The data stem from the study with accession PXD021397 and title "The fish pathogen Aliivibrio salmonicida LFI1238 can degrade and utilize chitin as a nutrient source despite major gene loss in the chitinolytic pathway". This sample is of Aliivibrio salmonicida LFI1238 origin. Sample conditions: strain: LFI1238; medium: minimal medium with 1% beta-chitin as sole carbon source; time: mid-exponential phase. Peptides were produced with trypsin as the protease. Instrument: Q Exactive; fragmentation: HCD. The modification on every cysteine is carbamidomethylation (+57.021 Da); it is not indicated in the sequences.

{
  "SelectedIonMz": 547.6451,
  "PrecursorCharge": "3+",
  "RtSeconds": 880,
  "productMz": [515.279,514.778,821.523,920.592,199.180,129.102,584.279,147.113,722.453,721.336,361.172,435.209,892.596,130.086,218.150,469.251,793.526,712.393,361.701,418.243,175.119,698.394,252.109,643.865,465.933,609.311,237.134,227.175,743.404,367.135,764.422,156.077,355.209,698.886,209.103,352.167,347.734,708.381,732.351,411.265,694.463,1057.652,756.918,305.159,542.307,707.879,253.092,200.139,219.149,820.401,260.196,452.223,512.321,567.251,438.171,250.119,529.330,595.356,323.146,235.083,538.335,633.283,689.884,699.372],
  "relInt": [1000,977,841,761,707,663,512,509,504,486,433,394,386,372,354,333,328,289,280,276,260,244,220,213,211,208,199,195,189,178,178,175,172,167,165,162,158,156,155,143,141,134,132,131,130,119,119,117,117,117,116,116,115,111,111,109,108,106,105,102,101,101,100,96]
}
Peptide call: LIERPIVVHN(deam)NHAK
Probability correct: 85%
Also possible: LIERPIVVHNN(deam)HAK - 10%
Precursor mass error: -1.4 ppm; Intensity explained: 64%; Bond coverage: 11 of 13; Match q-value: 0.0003; Taxon: Aliivibrio salmonicida; Order taken from the database: E3-R4, P5-I6
Peak labels, assuming the first: 147.113: y1; 218.150: y2; 355.209: y3; 469.251: y4; 584.279: y5; 721.336: y6; 361.172: y6^2; 820.401: y7; 707.879: y12^2; 764.422: y13^2; 227.175: b2; 512.321: b4; 722.453: b6; 821.523: b7; 411.265: b7^2; 920.592: b8; 1057.652: b9; 529.330: b9^2; 643.865: b11^2; 712.393: b12^2; 129.102: y1-18; 130.086: y1-17; 200.139: y2-18; 452.223: y4-17; 567.251: y5-17; 699.372: y12-17^2; 199.180: a2; 694.463: a6; 793.526: a7; 892.596: a8; 209.103: internal HA; 237.134: internal VH; 252.109: internal NH; 253.092: internal HN(deam); 323.146: internal NHA; 367.135: internal HN(deam)N; 438.171: internal N(deam)NHA; 708.381: y12^2 iso1